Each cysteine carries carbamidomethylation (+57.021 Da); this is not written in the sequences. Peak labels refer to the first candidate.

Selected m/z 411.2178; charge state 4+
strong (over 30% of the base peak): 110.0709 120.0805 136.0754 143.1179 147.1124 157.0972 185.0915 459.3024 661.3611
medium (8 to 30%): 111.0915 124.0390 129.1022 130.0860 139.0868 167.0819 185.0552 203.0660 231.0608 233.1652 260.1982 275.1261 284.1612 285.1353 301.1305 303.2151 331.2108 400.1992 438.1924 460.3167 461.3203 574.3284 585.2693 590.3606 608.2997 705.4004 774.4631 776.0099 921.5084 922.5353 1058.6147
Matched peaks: H immonium 110.0709, F immonium 120.0805, y1-H2O 129.1022, y1-NH3 130.0860, Y immonium 136.0754, y1 147.1124, a2 157.0972, b2-H2O 167.0819, internal SD-H2O 185.0552, b2 185.0915, internal SD 203.0660, internal HH 275.1261, b3 284.1612, internal HF 285.1353, internal YH 301.1305, y2 303.2151, internal VYH 400.1992, y4 459.3024, y5 574.3284, y6 661.3611, y8 921.5084
Assignment: [Acetyl]-AAVYHHFISDGVRK
Probability: 99%
Could also be: n/a
Molecular formula: C75H112N22O20
Theoretical neutral mass: 1640.8423 Da
Cleavages seen: 8 of 13
Organism: Homo sapiens
Precursor neutral mass: 1640.842 Da

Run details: Sample species: Homo sapiens. The proteins were cleaved with trypsin. Fragmentation used: HCD.